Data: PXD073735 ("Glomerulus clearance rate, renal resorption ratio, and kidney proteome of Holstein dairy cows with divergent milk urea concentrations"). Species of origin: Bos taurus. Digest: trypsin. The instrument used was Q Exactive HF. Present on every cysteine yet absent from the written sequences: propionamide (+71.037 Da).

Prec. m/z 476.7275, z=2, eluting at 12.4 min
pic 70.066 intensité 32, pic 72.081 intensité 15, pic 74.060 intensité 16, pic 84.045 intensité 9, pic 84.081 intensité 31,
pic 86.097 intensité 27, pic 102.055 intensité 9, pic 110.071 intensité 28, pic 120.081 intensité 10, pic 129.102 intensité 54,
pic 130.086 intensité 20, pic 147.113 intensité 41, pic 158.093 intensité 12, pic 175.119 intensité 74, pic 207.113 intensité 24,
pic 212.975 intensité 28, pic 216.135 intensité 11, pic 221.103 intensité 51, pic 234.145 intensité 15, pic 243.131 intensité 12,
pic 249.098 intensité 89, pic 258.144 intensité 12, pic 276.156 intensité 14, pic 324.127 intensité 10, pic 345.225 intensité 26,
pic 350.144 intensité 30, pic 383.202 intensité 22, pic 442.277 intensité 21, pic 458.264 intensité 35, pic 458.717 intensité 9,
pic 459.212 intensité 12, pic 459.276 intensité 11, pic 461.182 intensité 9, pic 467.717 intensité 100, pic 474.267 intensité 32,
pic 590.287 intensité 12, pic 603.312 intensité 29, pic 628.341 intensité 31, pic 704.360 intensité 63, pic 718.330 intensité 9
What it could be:
1. [-17.0265]-QHTEEAVR 0.99
Modifications: cyclisation to pyroglutamate on the N-terminus | Elemental formula: C39H61N13O15 | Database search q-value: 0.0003 | Species: Bos taurus | Neutral mass: 951.440 Da
Assigned peaks: precursor-H2O²⁺ at 467.717, b2 at 249.098, y1 at 175.119, y6 at 704.360, a2 at 221.103, y4 at 474.267, b3 at 350.144, y5 at 603.312, imm H at 110.071, y3 at 345.225, imm T at 74.060, imm V at 72.081, y1-NH3 at 158.093, imm E at 102.055, a1 at 84.045, b4-H2O at 461.182